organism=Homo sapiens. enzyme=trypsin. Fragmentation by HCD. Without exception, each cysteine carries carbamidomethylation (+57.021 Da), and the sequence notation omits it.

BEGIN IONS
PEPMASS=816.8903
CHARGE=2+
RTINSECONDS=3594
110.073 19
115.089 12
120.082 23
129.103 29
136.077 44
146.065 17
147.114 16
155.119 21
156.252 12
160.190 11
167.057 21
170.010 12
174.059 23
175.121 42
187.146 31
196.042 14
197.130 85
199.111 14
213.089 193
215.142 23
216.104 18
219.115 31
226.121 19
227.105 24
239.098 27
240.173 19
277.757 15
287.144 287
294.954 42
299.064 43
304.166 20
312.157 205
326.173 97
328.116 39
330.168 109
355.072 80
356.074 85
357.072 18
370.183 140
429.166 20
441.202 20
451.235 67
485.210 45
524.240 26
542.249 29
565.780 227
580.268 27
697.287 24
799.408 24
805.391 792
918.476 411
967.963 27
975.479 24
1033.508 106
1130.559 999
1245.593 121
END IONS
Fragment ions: 175.121 -> y1 +R; 304.166 -> y2 +E; 451.235 -> y3 +F; 580.268 -> y4 +E; 805.391 -> y6 +PQ; 918.476 -> y7 +L; 1033.508 -> y8 +D; 1130.559 -> y9 +P; 565.780 -> y9^2+; 1245.593 -> y10 +D; 174.059 -> b1 +[+42.0106]-M; 287.144 -> b2 +L; 370.183 -> b3-H2O; 485.210 -> b4-H2O; 697.287 -> b6-H2O; 146.065 -> a1; 187.146 -> internal LT-CO; 197.130 -> internal LT-H2O; 213.089 -> internal DP; 215.142 -> internal LT; 226.121 -> internal PQ; 312.157 -> internal LTD-H2O; 326.173 -> internal PDL; 328.116 -> internal DPD; 330.168 -> internal LTD; 429.166 -> internal TDPD; 441.202 -> internal DPDL; 120.082 -> imm F
Putative peptide: [+42.0106]-MLTDPDLPQEFER (confidence 99%)
Modifications: acetylation on the N-terminus | Elemental formula: C71H109N17O25S | Monoisotopic mass: 1631.7501 Da | Precursor error: +9.7 ppm | Matched intensity: 85% | Protein: Transcription factor SOX-5 (SOX5, P35711) | Position in protein: 1-13 | Observed mass: 1631.766 Da | Order not fixed by the main ion series: P8-Q9